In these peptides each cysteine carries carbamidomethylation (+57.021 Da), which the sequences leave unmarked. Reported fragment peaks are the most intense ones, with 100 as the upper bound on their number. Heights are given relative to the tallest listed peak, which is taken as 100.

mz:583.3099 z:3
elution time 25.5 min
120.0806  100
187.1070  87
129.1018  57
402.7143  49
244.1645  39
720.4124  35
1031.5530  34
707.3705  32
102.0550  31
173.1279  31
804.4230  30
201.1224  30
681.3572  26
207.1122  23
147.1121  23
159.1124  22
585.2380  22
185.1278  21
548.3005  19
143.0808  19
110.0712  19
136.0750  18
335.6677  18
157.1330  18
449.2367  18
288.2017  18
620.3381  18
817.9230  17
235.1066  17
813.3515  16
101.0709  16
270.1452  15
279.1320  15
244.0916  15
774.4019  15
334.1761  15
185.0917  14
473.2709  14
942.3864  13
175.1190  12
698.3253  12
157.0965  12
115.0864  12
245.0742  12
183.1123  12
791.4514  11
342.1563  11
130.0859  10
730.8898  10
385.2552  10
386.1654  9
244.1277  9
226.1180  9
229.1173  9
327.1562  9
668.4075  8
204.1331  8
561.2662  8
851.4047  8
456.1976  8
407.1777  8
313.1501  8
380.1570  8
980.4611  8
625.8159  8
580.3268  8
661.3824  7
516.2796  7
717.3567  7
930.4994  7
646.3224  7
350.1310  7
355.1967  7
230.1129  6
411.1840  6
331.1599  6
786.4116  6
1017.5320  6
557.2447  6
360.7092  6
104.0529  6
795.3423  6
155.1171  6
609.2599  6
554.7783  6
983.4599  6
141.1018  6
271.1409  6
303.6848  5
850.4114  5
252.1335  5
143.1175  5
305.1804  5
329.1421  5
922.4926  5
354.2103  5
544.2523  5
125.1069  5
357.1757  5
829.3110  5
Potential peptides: {"LSSVSDKPCLIVGSTGK": "highly likely, 90%"}
Mods: only the fixed ones; Monoisotopic mass: 1746.9186 Da; Intensity explained: 32%
Fragment annotation:
  129.1018 y1-H2O
  130.0859 y1-NH3
  147.1121 y1
  173.1279 a2
  183.1123 b2-H2O
  187.1070 y2-NH3
  201.1224 b2
  204.1331 y2
  226.1180 internal-VGS-H2O
  244.1277 internal-VGS
  270.1452 b3-H2O
  305.1804 y3
  313.1501 internal-SDK-H2O
  331.1599 internal-SDK
  449.2367 y5
  516.2796 y10 2+
  548.3005 y6
  580.3268 y11 2+
  661.3824 y7
  681.3572 y13 2+
  730.8898 y14 2+
  774.4019 y15 2+
  817.9230 y16 2+
  1031.5530 y10
Further peaks fit a co-eluting peptide: AAQDIAAADMAPTHPIR (3+, m/z 583.63): b2 143.0808, y1 175.1190, b3 271.1409, y2 288.2017, y3 385.2552, b4 386.1654, y6 720.4124, y7 791.4514, y8 922.4926

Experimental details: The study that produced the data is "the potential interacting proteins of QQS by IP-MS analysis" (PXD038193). Organism(s): Arabidopsis thaliana. Sample conditions: material: anthers; time: flower stage 12-15; genotype: QQS overexpression (35S:QQS-Flag); extract: anti-FLAG immunoprecipitation. The digestion used trypsin. The measurements used LTQ as the mass spectrometer and HCD for fragmentation.